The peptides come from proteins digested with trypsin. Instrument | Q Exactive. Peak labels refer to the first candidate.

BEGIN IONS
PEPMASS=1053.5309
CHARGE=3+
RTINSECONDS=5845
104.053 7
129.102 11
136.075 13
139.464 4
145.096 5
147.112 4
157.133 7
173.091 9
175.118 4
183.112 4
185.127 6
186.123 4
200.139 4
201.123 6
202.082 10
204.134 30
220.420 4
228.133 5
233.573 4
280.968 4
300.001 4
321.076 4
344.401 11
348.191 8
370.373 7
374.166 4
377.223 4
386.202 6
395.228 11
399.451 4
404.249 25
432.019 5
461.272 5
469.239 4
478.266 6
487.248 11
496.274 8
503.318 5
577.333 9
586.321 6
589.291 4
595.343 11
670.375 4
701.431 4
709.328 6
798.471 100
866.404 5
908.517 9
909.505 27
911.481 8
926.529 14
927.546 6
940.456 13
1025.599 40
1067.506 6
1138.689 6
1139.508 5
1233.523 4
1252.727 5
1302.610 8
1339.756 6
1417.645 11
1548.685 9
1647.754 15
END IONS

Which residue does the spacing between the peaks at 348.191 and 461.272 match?
The gap amounts to 113.081; the matching residue is leucine or isoleucine (L/I) at residue mass 113.084.

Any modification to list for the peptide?
Modifications to report: none.

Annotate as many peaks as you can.
y(1) +K = 147.112, y(2) +G = 204.134, y(4) +TV = 404.249, y(5) +V = 503.318, y(8) +PPT = 798.471, y(9) +Q = 926.529, y(10) +V = 1025.599, y(11) +I = 1138.689, y(12) +N = 1252.727, y(13) +S = 1339.756, y(13)^2+ = 670.375, b(2) +AI = 185.127, b(3) +Y = 348.191, b(4) +I = 461.272, b(8) = 911.481, b(11) +NNY = 1302.610, b(12) +D = 1417.645, b(12)^2+ = 709.328, b(13) +M = 1548.685, b(14) +V = 1647.754, b(19)^2+ = 1067.506, y(1)-H2O = 129.102, y(2)-H2O = 186.123, y(9)-H2O = 908.517, y(9)-NH3 = 909.505, a(2) = 157.133, TA-CO internal = 145.096, TA internal = 173.091, VT-H2O internal = 183.112, NI-CO internal = 200.139, VT internal = 201.123, SN internal = 202.082, NI internal = 228.133, TASN internal = 374.166, ASNI internal = 386.202, PPTV internal = 395.228, PPTVT internal = 496.274, PPTVTV internal = 595.343, immonium M = 104.053, immonium Y = 136.075

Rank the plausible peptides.
AIYIANHQNNYDMVTASNIVQPPTVTVGK [highly likely]